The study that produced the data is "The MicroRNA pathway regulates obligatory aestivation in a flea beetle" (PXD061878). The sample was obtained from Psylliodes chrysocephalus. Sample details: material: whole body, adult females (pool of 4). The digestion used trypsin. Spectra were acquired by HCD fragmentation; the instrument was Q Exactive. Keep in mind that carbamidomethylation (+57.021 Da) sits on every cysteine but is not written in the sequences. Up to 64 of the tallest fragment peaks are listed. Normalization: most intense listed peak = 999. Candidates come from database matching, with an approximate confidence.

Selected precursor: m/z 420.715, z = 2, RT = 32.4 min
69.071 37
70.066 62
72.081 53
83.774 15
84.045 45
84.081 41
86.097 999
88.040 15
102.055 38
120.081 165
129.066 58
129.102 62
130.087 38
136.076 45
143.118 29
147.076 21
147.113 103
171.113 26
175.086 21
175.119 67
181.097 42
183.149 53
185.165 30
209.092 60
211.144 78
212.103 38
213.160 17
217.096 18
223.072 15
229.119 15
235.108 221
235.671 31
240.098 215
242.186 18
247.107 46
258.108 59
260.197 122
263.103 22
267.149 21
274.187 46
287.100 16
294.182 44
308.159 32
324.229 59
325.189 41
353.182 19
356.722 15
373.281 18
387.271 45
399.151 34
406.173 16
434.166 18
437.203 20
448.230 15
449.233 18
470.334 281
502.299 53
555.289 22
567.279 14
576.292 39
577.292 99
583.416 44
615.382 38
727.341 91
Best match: IGDNFFK, probability 98%
Modified residues: none | Molecular formula: C40H57N9O11 | Monoisotopic mass: 839.4178 Da | Cleavages seen: 5 of 6 | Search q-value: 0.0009 | Organism: Psylliodes chrysocephalus | Residues whose order the peaks leave open: N4-F5
Assignments: 86.097 [immonium L/I] | 120.081 [immonium F] | 147.113 [y1] | 727.341 [y6] | 129.102 [y1-H2O] | 294.182 [y2] | 84.081 [immonium K-NH3] | 130.087 [y1-NH3] | 143.118 [a2] | 171.113 [b2] | 555.289 [y4] | 434.166 [int(GDNF)] | 287.100 [int(GDN)] | 88.040 [immonium D]